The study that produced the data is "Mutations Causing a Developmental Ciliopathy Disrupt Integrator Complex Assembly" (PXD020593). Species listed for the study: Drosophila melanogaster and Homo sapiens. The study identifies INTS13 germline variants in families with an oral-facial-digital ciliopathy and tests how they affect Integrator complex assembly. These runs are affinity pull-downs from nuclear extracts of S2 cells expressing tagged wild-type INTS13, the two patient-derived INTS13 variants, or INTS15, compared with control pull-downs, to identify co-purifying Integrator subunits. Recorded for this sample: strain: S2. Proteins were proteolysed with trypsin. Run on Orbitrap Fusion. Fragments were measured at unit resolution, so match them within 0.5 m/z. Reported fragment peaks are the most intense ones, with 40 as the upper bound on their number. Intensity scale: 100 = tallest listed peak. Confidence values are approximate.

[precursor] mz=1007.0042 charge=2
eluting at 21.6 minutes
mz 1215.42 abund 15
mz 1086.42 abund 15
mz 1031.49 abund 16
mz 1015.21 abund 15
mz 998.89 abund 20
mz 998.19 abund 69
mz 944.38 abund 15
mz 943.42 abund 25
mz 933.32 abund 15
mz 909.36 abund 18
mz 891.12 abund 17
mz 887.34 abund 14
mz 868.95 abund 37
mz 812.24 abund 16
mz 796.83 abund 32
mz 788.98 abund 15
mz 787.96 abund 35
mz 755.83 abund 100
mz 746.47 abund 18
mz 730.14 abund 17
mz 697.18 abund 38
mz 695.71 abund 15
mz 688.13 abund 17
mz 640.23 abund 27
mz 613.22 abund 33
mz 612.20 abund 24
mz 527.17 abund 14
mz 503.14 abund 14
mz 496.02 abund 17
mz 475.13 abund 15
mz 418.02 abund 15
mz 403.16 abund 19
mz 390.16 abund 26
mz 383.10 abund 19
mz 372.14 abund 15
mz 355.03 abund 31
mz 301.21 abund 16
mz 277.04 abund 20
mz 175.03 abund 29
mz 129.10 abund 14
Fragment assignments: 175.03 is y1; 277.04 is b2; 372.14 is b3-H2O; 390.16 is b3; 403.16 is y3; 475.13 is a4; 503.14 is b4; 612.20 is a5; 613.22 is y5-H2O; 640.23 is b5; 697.18 is b6; 755.83 is y13^2; 812.24 is y14^2; 868.95 is y15^2; 887.34 is y7; 909.36 is b8-H2O; 933.32 is y16^2; 998.19 is precursor-H2O^2; 998.89 is precursor-NH3^2; 1086.42 is y9; 1215.42 is y10
Best hit: FELLHGTEAQQQEVLDR
Conf.: 0.99
Chemical formula: C87H137N25O30 | Calculated mass: 2011.9963 Da | Share of listed intensity explained: 61% | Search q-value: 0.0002 | Protein's organism: Drosophila melanogaster | Precursor neutral mass: 2011.994 Da